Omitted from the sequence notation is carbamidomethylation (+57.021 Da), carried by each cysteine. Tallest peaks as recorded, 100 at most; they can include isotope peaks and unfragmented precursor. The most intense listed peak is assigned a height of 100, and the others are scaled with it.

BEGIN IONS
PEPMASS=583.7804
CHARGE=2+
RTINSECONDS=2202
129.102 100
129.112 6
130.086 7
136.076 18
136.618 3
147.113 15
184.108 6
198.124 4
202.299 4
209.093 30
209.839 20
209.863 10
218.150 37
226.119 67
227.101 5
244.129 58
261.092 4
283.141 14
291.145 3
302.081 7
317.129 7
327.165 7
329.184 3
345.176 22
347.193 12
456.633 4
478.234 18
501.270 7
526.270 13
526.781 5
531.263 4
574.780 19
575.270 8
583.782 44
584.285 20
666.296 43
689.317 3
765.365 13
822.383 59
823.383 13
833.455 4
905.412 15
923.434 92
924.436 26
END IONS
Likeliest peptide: DKTGVGMMEAK (prob. 0.99)
Modified residues: none; Error: -0.8 ppm; Share of listed intensity explained: 81%; Bond coverage: 9 of 10; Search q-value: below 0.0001; Protein: Elongation factor Ts (tsf, A0A3Q8CM13); Position in protein: 14-24; Organism: Liquorilactobacillus hordei; Observed mass: 1165.546 Da
Labelled peaks: 129.102 is y1-H2O, 130.086 is y1-NH3, 147.113 is y1, 218.150 is y2, 226.119 is b2-H2O, 227.101 is b2-NH3, 244.129 is b2, 261.092 is int ME, 327.165 is b3-H2O, 329.184 is y3-H2O, 345.176 is b3, 347.193 is y3, 478.234 is y4, 501.270 is b5, 526.270 is y10²⁺, 574.780 is precursor-H2O²⁺, 575.270 is precursor-NH3²⁺, 583.782 is precursor²⁺, 584.285 is precursor²⁺+i, 666.296 is y6, 765.365 is y7, 822.383 is y8, 823.383 is y8+i, 923.434 is y9, 924.436 is y9+i

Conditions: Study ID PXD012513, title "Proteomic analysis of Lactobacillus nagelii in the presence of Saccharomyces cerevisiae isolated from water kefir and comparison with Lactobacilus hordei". Sample conditions: organism: Liquorilactobacillus hordei; strain: TMW 1.1822; material: whole culture cells; treatment: none (single culture); time: 10 hour; medium: water kefir medium. Proteins were cut into peptides with trypsin. Acquisition: HCD on Q Exactive HF.